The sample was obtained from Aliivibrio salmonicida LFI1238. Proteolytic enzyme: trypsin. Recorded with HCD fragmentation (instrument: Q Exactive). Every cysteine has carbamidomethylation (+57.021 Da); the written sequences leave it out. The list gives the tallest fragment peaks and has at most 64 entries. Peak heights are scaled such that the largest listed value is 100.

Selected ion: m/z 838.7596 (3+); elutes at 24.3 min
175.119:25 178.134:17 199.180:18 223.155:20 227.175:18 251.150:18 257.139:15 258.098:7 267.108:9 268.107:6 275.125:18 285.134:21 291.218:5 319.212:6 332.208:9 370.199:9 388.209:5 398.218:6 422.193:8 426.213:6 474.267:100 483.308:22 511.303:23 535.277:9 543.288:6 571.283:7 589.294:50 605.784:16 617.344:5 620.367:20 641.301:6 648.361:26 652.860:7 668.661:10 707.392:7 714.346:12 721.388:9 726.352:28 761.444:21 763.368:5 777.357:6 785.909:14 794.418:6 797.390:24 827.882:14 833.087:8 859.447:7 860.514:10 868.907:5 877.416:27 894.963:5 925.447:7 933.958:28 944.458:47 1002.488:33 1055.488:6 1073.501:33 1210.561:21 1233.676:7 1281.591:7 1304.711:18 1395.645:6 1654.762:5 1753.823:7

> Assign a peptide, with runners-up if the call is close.
LLFHHIVTSANAHEFAHN[Deamidated]GIER (0.99)

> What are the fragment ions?
175.12 y1
199.18 a2
223.16 internal-HI-CO
227.18 b2
251.15 internal-HI
257.14 internal-FH-CO
267.11 internal-HE
275.13 internal-HH
285.13 internal-FH
388.21 internal-HHI
398.22 internal-LFH
422.19 internal-FHH
474.27 y4
483.31 a4
511.30 b4
535.28 internal-LFHH
571.28 y5-H2O
589.29 y5
605.78 y10^2
617.34 b11^2
620.37 a5
641.30 y11^2
648.36 b5
652.86 b12^2
714.35 y19^3
721.39 b13^2
726.35 y6
761.44 b6
763.37 y20^3
777.36 y14^2
785.91 b14^2
797.39 y7
827.88 y15^2
833.09 prec-NH3^3
859.45 b15^2
860.51 b7
868.91 y16-NH3^2
877.42 y16^2
894.96 b16^2
925.45 y17-NH3^2
933.96 y17^2
944.46 y8
1002.49 y18^2
1055.49 y9-H2O
1073.50 y9
1210.56 y10
1233.68 b11
1281.59 y11
1304.71 b12
1395.65 y12
1654.76 y15
1753.82 y16